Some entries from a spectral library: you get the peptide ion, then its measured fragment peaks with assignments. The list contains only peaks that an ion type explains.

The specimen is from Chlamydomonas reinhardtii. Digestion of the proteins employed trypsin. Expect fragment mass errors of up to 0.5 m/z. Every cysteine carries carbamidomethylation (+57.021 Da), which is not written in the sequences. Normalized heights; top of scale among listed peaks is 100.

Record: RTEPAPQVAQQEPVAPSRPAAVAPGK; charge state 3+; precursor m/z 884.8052
* Masse 301.19, Int. 9 [y3]
* Masse 372.34, Int. 2 [y4]
* Masse 387.25, Int. 2 [b3]
* Masse 555.30, Int. 7 [b5]
* Masse 556.38, Int. 2 [b5 isotope]
* Masse 561.40, Int. 3 [y12++]
* Masse 604.00, Int. 4 [b11++]
* Masse 659.40, Int. 14 [y14++]
* Masse 780.44, Int. 7 [b7]
* Masse 781.51, Int. 2 [b7 isotope]
* Masse 950.64, Int. 6 [b9]
* Masse 951.73, Int. 3 [b9 isotope]
* Masse 1049.81, Int. 3 [y21++]
* Masse 1050.69, Int. 16 [y11]
* Masse 1051.72, Int. 7 [y11 isotope]
* Masse 1078.64, Int. 4 [b10]
* Masse 1079.66, Int. 2 [b10 isotope]
* Masse 1091.86, Int. 5 [b21++]
* Masse 1121.73, Int. 5 [y12]
* Masse 1122.77, Int. 2 [y12 isotope]
* Masse 1133.93, Int. 9 [y23++]
* Masse 1141.38, Int. 18 [b22++]
* Masse 1176.93, Int. 100 [b23++]
* Masse 1206.72, Int. 3 [b11]
* Masse 1220.75, Int. 2 [y13]
* Masse 1317.87, Int. 17 [y14]
* Masse 1318.86, Int. 10 [y14 isotope]
* Masse 1335.74, Int. 16 [b12]
* Masse 1336.73, Int. 8 [b12 isotope]
Estimated confidence: 99%